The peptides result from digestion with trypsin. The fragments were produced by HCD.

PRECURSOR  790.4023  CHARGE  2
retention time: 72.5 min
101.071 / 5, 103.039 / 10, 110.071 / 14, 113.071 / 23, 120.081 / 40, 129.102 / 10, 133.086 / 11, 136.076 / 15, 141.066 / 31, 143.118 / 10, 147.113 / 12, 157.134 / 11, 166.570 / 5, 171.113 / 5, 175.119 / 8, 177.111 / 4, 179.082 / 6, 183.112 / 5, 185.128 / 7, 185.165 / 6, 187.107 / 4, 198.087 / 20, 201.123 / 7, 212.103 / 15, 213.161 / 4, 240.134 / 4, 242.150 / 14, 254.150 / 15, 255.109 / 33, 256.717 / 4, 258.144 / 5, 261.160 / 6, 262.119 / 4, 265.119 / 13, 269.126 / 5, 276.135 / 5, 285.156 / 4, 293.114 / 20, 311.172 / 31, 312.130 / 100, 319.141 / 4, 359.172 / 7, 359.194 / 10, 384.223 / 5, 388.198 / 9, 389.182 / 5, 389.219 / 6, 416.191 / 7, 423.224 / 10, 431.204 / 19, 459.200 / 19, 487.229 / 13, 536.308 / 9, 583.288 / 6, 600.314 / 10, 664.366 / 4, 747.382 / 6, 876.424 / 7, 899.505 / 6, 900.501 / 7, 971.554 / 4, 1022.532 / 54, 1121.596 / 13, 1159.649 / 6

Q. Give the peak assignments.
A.
m/z 147.113: y1
m/z 423.224: y3
m/z 536.308: y4
m/z 664.366: y5
m/z 1022.532: y8
m/z 1121.596: y9
m/z 141.066: b1
m/z 198.087: b2
m/z 255.109: b3
m/z 312.130: b4
m/z 459.200: b5
m/z 129.102: y1-H2O
m/z 258.144: y2-H2O
m/z 113.071: a1
m/z 431.204: a5
m/z 212.103: int PN
m/z 242.150: int QL
m/z 261.160: int LF
m/z 262.119: int NF
m/z 276.135: int FQ
m/z 311.172: int VPN
m/z 319.141: int GGGF
m/z 359.172: int PNF
m/z 389.219: int FQL
m/z 487.229: int PNFQ
m/z 600.314: int PNFQL
m/z 747.382: int PNFQLF
m/z 101.071: immonium Q
m/z 120.081: immonium F

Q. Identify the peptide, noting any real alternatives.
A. (carb)-PGGGFVPNFQLFEK
ID confidence: 99%
Competing matches: -

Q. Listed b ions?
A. b1, b2, b3, b4 and b5.